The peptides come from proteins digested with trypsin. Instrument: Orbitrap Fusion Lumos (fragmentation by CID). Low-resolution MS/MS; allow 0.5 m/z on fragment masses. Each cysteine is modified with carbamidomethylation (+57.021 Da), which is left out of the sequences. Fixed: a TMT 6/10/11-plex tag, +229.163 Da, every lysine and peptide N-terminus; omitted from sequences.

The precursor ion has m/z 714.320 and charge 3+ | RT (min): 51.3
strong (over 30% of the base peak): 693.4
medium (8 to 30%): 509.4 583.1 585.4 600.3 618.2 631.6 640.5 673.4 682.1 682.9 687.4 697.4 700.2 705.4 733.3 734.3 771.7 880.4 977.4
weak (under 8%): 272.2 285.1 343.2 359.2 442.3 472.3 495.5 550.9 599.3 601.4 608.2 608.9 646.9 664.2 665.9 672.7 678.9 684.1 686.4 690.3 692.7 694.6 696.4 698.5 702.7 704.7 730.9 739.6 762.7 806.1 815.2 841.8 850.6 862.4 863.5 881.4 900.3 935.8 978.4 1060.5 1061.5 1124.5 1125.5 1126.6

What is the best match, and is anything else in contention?
GESDDFHM[Oxidation]DFDSAVAPR
How sure: 0.99

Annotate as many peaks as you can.
272.2 -> y_2 | 343.2 -> y_3 | 442.3 -> y_4 | 509.4 -> b_7++ | 583.1 -> b_8++ | 600.3 -> y_6 | 601.4 -> y_6 isotope | 618.2 -> b_4 | 640.5 -> b_9++ | 697.4 -> y_7-H2O | 698.5 -> y_7-H2O isotope | 733.3 -> b_5 | 734.3 -> b_5 isotope | 771.7 -> b_11++ | 862.4 -> y_8 | 863.5 -> y_15++ | 880.4 -> b_6 | 977.4 -> y_9 | 1124.5 -> y_10

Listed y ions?
y2, y3, y4, y6, y8, y9, y10 and y15.